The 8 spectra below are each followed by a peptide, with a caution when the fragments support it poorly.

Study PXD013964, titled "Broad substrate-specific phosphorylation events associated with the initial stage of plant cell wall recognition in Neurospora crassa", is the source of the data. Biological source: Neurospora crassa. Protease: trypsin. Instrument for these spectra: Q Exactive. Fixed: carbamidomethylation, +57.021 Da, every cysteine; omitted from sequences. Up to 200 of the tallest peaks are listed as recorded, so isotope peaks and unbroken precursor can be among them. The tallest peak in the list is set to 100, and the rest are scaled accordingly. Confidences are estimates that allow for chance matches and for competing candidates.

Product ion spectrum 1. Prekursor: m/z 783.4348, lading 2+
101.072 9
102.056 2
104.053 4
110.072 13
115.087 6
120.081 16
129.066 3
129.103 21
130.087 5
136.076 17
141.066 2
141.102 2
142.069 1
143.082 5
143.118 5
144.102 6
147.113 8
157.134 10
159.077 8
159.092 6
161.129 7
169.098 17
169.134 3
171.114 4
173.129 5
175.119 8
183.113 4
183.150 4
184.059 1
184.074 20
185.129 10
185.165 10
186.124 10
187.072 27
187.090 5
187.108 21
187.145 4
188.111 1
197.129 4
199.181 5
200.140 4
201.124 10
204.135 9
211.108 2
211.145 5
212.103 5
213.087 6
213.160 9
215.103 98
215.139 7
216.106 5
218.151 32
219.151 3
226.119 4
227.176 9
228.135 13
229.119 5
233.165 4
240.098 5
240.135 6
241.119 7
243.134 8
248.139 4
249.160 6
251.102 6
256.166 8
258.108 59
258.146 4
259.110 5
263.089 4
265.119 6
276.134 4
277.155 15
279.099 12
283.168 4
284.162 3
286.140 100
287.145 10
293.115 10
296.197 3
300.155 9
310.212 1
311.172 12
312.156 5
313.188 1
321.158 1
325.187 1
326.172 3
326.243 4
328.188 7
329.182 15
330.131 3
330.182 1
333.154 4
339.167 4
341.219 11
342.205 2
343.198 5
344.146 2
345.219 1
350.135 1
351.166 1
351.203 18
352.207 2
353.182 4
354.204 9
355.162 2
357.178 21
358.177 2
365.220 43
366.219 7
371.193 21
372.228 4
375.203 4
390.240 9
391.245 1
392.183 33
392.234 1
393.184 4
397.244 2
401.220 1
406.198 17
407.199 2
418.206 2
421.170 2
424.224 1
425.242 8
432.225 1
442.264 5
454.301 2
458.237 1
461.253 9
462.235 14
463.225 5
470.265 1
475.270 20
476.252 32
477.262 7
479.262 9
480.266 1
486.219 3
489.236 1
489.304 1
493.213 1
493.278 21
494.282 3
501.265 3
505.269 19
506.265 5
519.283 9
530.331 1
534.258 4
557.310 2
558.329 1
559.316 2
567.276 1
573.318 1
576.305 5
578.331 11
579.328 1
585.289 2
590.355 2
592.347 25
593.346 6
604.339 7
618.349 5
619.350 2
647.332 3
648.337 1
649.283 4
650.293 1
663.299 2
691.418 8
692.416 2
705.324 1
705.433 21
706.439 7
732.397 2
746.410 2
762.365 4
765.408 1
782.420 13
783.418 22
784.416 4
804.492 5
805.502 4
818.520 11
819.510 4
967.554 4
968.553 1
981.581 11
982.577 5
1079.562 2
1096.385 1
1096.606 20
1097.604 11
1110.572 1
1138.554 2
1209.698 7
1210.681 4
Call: no reliable match

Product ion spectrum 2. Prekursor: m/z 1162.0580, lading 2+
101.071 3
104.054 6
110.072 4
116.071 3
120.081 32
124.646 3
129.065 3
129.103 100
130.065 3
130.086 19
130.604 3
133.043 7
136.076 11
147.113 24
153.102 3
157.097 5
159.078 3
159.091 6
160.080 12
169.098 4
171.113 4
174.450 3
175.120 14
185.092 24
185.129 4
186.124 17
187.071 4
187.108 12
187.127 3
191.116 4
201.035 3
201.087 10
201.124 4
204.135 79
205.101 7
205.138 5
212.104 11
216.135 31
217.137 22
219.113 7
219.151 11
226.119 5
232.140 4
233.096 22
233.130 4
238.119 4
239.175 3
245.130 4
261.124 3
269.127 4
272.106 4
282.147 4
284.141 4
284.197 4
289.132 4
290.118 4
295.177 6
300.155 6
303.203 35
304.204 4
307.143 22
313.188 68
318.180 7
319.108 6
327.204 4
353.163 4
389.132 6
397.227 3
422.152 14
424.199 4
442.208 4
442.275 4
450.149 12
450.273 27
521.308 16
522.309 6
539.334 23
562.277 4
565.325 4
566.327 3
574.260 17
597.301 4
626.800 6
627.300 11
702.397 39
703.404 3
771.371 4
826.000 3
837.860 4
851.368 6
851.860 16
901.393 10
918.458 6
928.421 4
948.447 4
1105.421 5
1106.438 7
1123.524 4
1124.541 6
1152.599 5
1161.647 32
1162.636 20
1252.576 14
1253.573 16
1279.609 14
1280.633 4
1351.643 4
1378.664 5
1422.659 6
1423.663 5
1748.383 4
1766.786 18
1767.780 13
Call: MTGCPNGCARPWLAEVAFVGK selected as M+2 [likely, 65%]; alternatively MTGCPN(deam)GCARPWLAEVAFVGK selected as M+1 [unlikely, 35%]
Either deamidation, or the instrument picked a heavier isotope.
Protein's organism: Neurospora crassa
What each peak is for the first candidate:
  147.11 y1
  204.14 y2
  303.20 y3
  450.27 y4
  521.31 y5
  233.10 b2
  290.12 b3
  450.15 b4
  851.37 b15^2
  129.10 y1-H2O
  130.09 y1-NH3
  186.12 y2-H2O
  187.11 y2-NH3
  272.11 b3-H2O
  205.10 a2
  422.15 a4
  269.13 PNG internal
  282.15 AEV-H2O internal
  300.16 AEV internal
  318.18 VAF internal
  319.11 TGC internal
  397.23 PWL internal
  597.30 PWLAE internal
  104.05 imm(M)
  120.08 imm(F)
  133.04 imm(C(cam))
  159.09 imm(W)
  187.13 y2-H2O 13C
  205.14 y2 13C
  304.20 y3 13C
  522.31 y5 13C

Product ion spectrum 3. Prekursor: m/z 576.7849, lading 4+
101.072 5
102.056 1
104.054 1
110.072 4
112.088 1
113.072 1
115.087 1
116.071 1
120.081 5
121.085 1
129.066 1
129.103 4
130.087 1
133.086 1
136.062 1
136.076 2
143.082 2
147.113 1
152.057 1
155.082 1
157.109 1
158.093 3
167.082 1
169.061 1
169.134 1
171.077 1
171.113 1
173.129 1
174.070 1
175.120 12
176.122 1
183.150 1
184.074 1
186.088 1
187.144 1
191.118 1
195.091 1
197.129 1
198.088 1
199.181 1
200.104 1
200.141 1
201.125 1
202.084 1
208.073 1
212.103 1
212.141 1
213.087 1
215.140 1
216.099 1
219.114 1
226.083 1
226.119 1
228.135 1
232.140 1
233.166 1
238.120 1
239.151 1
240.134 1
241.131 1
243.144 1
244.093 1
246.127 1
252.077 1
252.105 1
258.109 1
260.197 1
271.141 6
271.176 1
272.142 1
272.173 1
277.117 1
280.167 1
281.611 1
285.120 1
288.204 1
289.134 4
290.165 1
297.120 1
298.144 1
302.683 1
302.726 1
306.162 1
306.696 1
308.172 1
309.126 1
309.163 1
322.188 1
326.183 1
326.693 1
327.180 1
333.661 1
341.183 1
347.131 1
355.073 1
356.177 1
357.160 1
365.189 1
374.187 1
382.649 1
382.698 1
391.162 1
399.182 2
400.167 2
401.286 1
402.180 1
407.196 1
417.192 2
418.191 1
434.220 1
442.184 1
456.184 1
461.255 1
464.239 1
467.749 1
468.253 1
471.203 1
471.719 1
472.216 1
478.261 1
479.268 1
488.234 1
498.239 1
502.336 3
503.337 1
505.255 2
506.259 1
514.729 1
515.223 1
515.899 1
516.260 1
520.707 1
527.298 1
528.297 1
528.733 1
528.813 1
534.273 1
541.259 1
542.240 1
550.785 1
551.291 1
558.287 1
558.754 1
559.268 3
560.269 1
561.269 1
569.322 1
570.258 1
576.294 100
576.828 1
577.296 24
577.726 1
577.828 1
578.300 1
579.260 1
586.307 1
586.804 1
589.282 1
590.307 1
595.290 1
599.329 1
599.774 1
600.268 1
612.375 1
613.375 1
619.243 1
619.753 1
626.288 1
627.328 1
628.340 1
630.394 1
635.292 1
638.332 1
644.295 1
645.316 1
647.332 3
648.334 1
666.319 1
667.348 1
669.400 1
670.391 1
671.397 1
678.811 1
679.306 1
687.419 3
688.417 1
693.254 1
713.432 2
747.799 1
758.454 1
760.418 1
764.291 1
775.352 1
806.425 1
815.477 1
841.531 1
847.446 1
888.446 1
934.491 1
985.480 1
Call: LGHGS(ph)SLRGSPSASN(deam)GAGQTLLR [unlikely, 35%]; alternatively LGHGSSLRGS(ph)PSASNGAGQTLLR selected as M+1 [unlikely, 30%]; alternatively LGHGS(ph)SLRGSPSASNGAGQTLLR selected as M+1 [unlikely, 15%]; alternatively LGHGSS(ph)LRGSPSASNGAGQTLLR selected as M+1 [unlikely, 10%]
Protein's organism: Neurospora crassa
What each peak is for the first candidate:
  175.12 y1
  288.20 y2
  401.29 y3
  502.34 y4
  630.39 y5
  687.42 y6
  758.45 y7
  815.48 y8
  666.32 y20^3
  171.11 b2
  308.17 b3
  365.19 b4
  644.30 b13^2
  157.11 y1-H2O
  158.09 y1-NH3
  271.18 y2-NH3
  306.70 y5-H2O^2
  669.40 y6-H2O
  670.39 y6-NH3
  290.17 b3-H2O
  434.22 b5-H3PO4
  847.45 b9-H3PO4
  934.49 b10-H3PO4
  467.75 b10-H3PO4^2
  599.77 b12-H2O^2
  600.27 b12-NH3^2
  678.81 b14-H2O^2
  186.09 GAG internal
  244.09 N(deam)GA internal
  101.07 imm(Q)
  110.07 imm(H)
  112.09 imm(R-NH3)
  176.12 y1 13C
  468.25 b10-H3PO4^2 13C
  503.34 y4 13C
  671.40 y6-NH3 13C
  688.42 y6 13C

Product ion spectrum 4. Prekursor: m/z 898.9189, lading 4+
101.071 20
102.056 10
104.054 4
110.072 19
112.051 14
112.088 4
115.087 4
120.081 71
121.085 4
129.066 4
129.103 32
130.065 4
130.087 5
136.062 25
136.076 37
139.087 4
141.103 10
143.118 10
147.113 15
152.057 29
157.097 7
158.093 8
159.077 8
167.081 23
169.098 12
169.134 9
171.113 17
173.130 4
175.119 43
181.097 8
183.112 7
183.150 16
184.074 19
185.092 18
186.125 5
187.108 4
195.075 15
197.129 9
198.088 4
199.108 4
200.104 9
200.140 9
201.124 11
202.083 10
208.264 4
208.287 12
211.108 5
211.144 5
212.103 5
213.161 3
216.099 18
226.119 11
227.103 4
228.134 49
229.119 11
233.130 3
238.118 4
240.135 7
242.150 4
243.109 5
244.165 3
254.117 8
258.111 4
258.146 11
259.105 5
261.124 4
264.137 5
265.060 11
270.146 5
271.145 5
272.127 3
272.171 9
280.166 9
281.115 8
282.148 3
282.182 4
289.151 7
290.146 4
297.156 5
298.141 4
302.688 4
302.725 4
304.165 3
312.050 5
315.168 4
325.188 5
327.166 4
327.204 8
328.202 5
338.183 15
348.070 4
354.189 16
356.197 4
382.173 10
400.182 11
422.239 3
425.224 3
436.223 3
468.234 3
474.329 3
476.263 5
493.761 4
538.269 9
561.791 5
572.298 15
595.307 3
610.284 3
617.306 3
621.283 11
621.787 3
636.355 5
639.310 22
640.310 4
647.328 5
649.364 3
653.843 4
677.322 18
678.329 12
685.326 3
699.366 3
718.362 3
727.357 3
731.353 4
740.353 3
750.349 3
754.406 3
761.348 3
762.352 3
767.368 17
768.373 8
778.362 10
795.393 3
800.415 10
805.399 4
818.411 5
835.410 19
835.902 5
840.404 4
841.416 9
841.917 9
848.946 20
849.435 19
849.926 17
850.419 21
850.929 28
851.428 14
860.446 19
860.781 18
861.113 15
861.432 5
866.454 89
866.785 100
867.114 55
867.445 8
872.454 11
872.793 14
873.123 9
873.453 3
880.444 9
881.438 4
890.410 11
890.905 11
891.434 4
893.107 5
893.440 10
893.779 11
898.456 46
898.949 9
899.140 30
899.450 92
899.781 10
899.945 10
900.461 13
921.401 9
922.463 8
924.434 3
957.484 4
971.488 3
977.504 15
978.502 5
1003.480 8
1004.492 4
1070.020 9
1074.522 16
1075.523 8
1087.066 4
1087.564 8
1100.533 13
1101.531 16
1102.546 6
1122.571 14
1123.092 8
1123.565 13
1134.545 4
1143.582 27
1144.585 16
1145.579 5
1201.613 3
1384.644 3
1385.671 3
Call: TGVSQVSLGHPPDWQAQYPSSQPS(ph)PLQTAEYR selected as M+1 [likely, 80%]
What each peak is:
  175.12 y1
  338.18 y2
  538.27 y4
  639.31 y5
  767.37 y6
  880.44 y7
  977.50 y8
  621.28 y10^2
  159.08 b2
  258.15 b3
  572.30 b6
  731.35 b14^2
  795.39 b15^2
  158.09 y1-NH3
  261.12 y4-NH3^2
  750.35 y6-NH3
  240.14 b3-H2O
  327.17 b4-H2O
  754.41 b8-H2O
  1143.58 b12-NH3
  101.07 imm(Q)
  102.06 imm(E)
  110.07 imm(H)
  112.09 imm(R-NH3)
  136.08 imm(Y)
  621.79 y10^2 13C
  640.31 y5 13C
  768.37 y6 13C
  978.50 y8 13C
  1144.59 b12-NH3 13C
  1145.58 b12-NH3 13C2

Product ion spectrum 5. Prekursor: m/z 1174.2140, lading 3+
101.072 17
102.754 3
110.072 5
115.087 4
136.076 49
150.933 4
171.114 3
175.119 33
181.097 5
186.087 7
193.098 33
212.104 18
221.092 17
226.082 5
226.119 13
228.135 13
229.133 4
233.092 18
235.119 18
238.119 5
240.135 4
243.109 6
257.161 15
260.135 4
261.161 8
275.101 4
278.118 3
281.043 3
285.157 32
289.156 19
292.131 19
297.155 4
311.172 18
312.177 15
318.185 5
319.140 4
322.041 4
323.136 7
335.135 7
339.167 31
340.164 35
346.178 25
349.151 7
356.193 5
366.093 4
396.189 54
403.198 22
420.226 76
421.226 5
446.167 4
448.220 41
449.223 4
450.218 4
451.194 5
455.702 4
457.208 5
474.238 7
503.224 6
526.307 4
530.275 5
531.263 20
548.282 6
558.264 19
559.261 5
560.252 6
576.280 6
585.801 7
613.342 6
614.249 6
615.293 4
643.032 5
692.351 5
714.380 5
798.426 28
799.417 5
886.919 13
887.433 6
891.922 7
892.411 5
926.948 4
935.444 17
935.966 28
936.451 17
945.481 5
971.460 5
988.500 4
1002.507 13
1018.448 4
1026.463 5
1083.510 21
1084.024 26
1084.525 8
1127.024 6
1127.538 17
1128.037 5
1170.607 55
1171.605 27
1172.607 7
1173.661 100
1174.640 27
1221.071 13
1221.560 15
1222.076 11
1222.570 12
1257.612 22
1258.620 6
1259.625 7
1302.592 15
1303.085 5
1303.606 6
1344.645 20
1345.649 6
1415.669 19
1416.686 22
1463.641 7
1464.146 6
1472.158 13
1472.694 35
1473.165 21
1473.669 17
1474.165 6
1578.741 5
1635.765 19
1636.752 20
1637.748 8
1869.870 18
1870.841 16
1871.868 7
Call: GGLGYQPNQYGMSPQAPHGYASSPAGFGQSTLHR selected as M+2 [probable, 95%]
Molecular formula: C154H224N46O48S
Monoisotopic mass: 3517.6222 Da
Protein's organism: Neurospora crassa
What each peak is:
  175.12 y1
  526.31 y4
  613.34 y5
  798.43 y7
  945.48 y8
  1002.51 y9
  1170.61 y11
  585.80 y11^2
  1257.61 y12
  1344.65 y13
  1415.67 y14
  1578.74 y15
  1635.77 y16
  886.92 y17^2
  1869.87 y18
  935.44 y18^2
  1083.51 y21^2
  1127.02 y22^2
  1221.07 y24^2
  1302.59 y25^2
  1472.16 y28^2
  228.14 b3
  285.16 b4
  448.22 b5
  576.28 b6
  926.95 y18-NH3^2
  1026.46 y20-NH3^2
  1463.64 y28-NH3^2
  558.26 b6-H2O
  257.16 a4
  548.28 a6
  226.12 PAG internal
  297.16 PQA internal
  349.15 GYQ internal
  503.22 YQPN internal
  531.26 PQAPH internal
  110.07 imm(H)
  136.08 imm(Y)
  449.22 b5 13C
  1171.61 y11 13C
  1172.61 y11 13C2
  1258.62 y12 13C
  1259.63 y12 13C2
  1303.09 y25^2 13C
  1345.65 y13 13C
  1464.15 y28-NH3^2 13C

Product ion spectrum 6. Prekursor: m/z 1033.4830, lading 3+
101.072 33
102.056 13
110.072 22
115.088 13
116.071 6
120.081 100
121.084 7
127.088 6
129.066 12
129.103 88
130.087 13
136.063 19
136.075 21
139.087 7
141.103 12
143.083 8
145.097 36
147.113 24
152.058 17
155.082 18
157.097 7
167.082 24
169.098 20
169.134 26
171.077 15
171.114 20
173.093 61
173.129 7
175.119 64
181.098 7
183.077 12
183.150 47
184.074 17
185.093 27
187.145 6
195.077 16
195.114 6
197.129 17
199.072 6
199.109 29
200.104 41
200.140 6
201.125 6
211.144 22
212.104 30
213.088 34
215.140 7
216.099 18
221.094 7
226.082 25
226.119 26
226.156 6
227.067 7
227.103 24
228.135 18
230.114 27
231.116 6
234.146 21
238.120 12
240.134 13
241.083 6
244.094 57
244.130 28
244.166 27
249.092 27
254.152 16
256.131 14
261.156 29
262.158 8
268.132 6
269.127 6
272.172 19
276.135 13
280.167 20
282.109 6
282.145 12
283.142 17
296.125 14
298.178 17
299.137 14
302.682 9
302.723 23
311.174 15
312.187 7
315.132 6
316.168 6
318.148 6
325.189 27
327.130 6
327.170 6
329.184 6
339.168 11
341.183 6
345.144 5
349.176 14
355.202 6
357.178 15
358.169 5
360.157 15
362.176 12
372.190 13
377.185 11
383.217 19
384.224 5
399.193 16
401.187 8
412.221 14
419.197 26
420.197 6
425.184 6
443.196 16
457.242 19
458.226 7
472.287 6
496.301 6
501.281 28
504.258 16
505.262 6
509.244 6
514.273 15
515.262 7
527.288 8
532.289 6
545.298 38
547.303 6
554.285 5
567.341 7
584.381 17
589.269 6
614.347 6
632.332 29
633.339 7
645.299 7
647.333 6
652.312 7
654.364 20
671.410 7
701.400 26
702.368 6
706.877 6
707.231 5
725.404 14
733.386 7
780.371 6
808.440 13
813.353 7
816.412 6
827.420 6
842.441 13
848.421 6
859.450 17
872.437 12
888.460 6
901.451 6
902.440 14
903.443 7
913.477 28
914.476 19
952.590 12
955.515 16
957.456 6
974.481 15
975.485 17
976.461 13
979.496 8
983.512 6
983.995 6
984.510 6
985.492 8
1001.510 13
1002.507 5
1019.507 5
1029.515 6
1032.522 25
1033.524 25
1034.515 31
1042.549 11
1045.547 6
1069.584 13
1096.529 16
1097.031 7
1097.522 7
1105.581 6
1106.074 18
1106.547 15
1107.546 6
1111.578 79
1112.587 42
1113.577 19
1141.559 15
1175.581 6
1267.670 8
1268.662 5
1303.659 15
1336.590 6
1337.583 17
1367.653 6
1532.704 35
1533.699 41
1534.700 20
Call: TAAQFSVSPSTFQSPIS(ph)SSSFM(ox)ASALAHR selected as M+2 [unlikely, 15%]; alternatively TAAQFSVSPSTFQS(ph)PISSSSFM(ox)ASALAHR selected as M+2 [unlikely, 15%]; alternatively TAAQFSVSPSTFQSPISS(ph)SSFM(ox)ASALAHR selected as M+2 [unlikely, 15%]; alternatively TAAQFSVSPSTFQSPISSS(ph)SFM(ox)ASALAHR selected as M+2 [unlikely, 10%]
The site of the modification is ambiguous.
What each peak is for the first candidate:
  175.12 y1
  383.22 y3
  496.30 y4
  567.34 y5
  654.36 y6
  725.40 y7
  872.44 y8
  1019.51 y9
  1106.55 y10
  173.09 b2
  244.13 b3
  372.19 b4
  976.46 b10
  808.44 y8-CH4SO
  955.52 y9-CH4SO
  1001.51 y9-H2O
  1042.55 y10-CH4SO
  1175.58 y11-H2O
  155.08 b2-H2O
  226.12 b3-H2O
  589.27 b6-NH3
  145.10 a2
  212.10 ASA-H2O internal
  230.11 ASA internal
  280.17 SPI-H2O internal
  298.18 SPI internal
  377.19 TFQ internal
  101.07 imm(Q)
  110.07 imm(H)
  120.08 imm(F)
  121.08 imm(F) 13C
  231.12 ASA internal 13C
  384.22 y3 13C
  1002.51 y9-H2O 13C
  1107.55 y10 13C

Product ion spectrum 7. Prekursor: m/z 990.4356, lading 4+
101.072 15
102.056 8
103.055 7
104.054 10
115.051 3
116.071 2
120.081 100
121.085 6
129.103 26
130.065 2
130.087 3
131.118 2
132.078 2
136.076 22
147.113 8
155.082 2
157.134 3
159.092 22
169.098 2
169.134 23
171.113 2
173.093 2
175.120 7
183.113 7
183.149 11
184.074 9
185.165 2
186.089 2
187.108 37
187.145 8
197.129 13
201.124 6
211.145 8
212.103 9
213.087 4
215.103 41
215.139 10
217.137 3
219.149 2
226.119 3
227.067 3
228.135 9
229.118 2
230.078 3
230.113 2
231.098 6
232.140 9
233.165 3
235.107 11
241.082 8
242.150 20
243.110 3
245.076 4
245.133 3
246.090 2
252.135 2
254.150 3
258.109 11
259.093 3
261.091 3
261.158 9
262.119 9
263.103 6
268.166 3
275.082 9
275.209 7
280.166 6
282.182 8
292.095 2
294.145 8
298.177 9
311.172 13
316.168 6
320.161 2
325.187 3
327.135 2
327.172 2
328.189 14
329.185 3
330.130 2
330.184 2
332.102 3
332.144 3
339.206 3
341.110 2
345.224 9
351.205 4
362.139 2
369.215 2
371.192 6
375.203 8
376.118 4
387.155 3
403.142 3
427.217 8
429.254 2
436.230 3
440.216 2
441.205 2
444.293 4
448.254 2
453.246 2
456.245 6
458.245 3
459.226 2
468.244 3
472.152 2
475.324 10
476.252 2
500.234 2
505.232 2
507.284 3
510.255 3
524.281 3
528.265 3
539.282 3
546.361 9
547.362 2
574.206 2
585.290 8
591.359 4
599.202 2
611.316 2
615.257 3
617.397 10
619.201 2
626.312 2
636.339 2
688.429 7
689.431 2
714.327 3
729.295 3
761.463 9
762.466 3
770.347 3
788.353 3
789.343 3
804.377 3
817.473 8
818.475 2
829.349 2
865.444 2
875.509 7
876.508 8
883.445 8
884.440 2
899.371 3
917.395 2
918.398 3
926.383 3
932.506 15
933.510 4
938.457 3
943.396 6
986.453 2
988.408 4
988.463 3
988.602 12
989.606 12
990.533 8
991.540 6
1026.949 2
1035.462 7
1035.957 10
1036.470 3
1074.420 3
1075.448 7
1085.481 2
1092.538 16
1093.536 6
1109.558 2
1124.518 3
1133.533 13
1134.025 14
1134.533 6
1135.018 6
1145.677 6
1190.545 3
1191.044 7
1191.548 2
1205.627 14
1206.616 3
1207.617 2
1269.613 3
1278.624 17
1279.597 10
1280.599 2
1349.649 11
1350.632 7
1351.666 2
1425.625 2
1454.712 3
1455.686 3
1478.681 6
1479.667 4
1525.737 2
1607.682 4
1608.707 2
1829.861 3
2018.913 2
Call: DVLQEEDNMEDFLNPVTETMEEAWCDEAAASLKK selected as M+1 [possible, 45%]; alternatively DVLQEEDNMEDFLN(deam)PVTETMEEAWCDEAAASLKK [possible, 45%]; alternatively DVLQEEDN(deam)MEDFLNPVTETMEEAWCDEAAASLKK [unlikely, 5%]
Either deamidation, or the instrument picked a heavier isotope.
Protein's organism: Neurospora crassa
What each peak is for the first candidate:
  147.11 y1
  275.21 y2
  475.32 y4
  546.36 y5
  617.40 y6
  688.43 y7
  817.47 y8
  932.51 y9
  1092.54 y10
  1278.62 y11
  1349.65 y12
  1478.68 y13
  804.38 y14^2
  1035.46 y18^2
  1133.53 y20^2
  1190.55 y21^2
  215.10 b2
  328.19 b3
  456.25 b4
  585.29 b5
  714.33 b6
  829.35 b7
  943.40 b8
  129.10 y1-H2O
  130.09 y1-NH3
  458.25 y9-NH3^2
  1026.95 y18-NH3^2
  1124.52 y20-H2O^2
  926.38 b8-NH3
  187.11 a2
  169.13 PV-CO internal
  183.11 VT-H2O internal
  197.13 PV internal
  201.12 VT internal
  212.10 NP internal
  213.09 TE-H2O internal
  227.07 ED-H2O internal
  228.14 LN internal
  230.08 DN internal
  230.11 AAS internal
  231.10 TE internal
  233.17 FL-CO internal
  235.11 DF-CO internal
  241.08 EE-H2O internal
  242.15 LQ internal
  245.08 ED internal
  246.09 NM internal
  258.11 QE internal
  259.09 EE internal
  261.09 ME internal
  261.16 FL internal
  263.10 DF internal
  280.17 PVT-H2O internal
  298.18 PVT internal
  311.17 NPV internal
  325.19 LNP internal
  330.13 EEA internal
  332.14 TET internal
  362.14 ETM internal
  371.19 LQE internal
  375.20 FLN internal
  376.12 MED internal
  427.22 PVTE internal
  500.23 LQEE internal
  505.23 EDFL internal
  528.27 PVTET internal
  101.07 imm(Q)
  102.06 imm(E)
  104.05 imm(M)
  120.08 imm(F)
  159.09 imm(W)
  121.09 imm(F) 13C
  547.36 y5 13C
  689.43 y7 13C
  818.48 y8 13C
  933.51 y9 13C
  1035.96 y18^2 13C
  1093.54 y10 13C
  1134.03 y20^2 13C
  1134.53 y20^2 13C2
  1191.04 y21^2 13C
  1191.55 y21^2 13C2

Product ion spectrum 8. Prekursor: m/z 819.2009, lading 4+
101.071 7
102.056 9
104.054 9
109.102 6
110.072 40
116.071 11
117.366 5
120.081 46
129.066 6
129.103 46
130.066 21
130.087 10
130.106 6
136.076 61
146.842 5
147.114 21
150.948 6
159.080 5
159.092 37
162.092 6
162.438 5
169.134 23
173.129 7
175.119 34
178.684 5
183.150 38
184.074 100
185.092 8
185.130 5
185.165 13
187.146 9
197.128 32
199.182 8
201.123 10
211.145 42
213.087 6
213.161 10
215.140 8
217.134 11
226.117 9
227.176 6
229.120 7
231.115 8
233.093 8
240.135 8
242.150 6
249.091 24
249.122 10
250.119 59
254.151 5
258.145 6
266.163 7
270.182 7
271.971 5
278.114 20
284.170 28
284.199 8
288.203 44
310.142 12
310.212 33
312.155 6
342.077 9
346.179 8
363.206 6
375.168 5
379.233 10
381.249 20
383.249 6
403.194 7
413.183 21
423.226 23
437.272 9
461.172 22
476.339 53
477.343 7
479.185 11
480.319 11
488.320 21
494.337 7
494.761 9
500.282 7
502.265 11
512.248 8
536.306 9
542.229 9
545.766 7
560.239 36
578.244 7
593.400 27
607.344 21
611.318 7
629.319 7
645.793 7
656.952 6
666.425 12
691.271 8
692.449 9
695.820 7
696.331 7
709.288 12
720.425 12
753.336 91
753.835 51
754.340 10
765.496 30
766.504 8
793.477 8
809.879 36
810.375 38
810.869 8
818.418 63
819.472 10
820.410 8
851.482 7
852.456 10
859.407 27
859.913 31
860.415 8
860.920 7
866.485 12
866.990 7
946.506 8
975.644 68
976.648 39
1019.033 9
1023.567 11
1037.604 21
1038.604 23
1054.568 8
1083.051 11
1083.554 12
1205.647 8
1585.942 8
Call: M(ox)TETVMPPDLLALMKPEWVVPLVAVLVHK selected as M+1 [probable, 90%]
Molecular formula: C152H250N34O39S3
Monoisotopic mass: 3271.7787 Da
Protein's organism: Neurospora crassa
What each peak is:
  147.11 y1
  284.17 y2
  666.43 y6
  765.50 y7
  383.25 y7^2
  975.64 y9
  488.32 y9^2
  1585.94 y14
  793.48 y14^2
  249.09 b2
  479.19 b4
  578.24 b5
  709.29 b6
  129.10 y1-H2O
  130.09 y1-NH3
  266.16 y2-H2O
  185.09 b2-CH4SO
  461.17 b4-H2O
  560.24 b5-H2O
  691.27 b6-H2O
  270.18 VAV internal
  310.21 VPL internal
  381.25 PLVA internal
  413.18 PEW internal
  423.23 PPDL internal
  480.32 PLVAV internal
  512.25 PEWV internal
  536.31 PPDLL internal
  593.40 PLVAVL internal
  607.34 PPDLLA internal
  611.32 PEWVV internal
  102.06 imm(E)
  104.05 imm(M)
  110.07 imm(H)
  159.09 imm(W)
  130.11 y1-H2O 13C
  766.50 y7 13C
  976.65 y9 13C